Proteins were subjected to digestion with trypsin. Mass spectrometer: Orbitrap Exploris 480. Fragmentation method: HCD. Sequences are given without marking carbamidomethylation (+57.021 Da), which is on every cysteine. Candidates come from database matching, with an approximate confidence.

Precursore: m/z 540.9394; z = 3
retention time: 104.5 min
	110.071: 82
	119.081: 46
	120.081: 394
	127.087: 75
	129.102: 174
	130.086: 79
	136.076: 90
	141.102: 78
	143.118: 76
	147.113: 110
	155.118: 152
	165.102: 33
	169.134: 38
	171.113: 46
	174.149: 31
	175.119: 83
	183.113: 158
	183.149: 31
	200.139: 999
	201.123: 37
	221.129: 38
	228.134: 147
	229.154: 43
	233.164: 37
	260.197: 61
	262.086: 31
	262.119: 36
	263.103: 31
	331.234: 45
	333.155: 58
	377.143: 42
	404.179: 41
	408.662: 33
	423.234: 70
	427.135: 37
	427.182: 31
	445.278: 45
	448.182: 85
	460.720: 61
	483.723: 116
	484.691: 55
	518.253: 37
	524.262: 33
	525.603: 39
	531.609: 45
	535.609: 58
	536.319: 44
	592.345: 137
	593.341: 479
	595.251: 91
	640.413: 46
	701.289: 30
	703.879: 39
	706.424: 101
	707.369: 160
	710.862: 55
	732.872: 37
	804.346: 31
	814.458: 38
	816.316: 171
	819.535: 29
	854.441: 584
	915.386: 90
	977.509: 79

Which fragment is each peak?
y1 +R at 175.119, y3 +TF at 423.234, y4 +L at 536.319, y5 +G at 593.341, y6 +I at 706.424, b6 at 701.289, b7 +D at 816.316, b7(2+) at 408.662, b8 +V at 915.386, immonium H at 110.071, immonium F at 120.081, immonium Y at 136.076

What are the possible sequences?
YGHDDLDVIGLTFR (confidence 99%)

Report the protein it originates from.
Arrestin-C (ARR3, Q9N0H5), residues 59 to 72.

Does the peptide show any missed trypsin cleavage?
Zero.

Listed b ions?
b6, b7 and b8.